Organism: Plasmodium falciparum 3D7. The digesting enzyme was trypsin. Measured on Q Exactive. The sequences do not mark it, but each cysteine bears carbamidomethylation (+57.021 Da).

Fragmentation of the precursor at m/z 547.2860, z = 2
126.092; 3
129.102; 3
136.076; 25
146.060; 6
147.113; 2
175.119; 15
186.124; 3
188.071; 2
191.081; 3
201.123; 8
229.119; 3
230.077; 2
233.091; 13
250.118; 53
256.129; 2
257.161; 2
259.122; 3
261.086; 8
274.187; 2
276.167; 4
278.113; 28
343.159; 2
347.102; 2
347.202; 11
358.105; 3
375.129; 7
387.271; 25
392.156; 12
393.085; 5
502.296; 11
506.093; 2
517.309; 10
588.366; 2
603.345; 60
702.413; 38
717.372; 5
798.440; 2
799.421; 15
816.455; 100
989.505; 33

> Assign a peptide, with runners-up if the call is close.
#1 NYNVTDLVR | 99%

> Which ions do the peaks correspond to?
175.119,y1
274.187,y2
387.271,y3
502.296,y4
603.345,y5
702.413,y6
816.455,y7
278.113,b2
392.156,b3
257.161,y2-17
798.440,y7-18
261.086,b2-17
375.129,b3-17
250.118,a2
201.123,internal VT
229.119,internal DL
136.076,imm Y

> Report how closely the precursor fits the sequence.
The calculated m/z is 547.2855, so the error is +1.0 ppm.

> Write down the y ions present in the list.
y1, y2, y3, y4, y5, y6 and y7.

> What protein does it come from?
Protein tyrosine phosphatase (PF3D7_1113100, Q8IIN1), residues 91 to 99.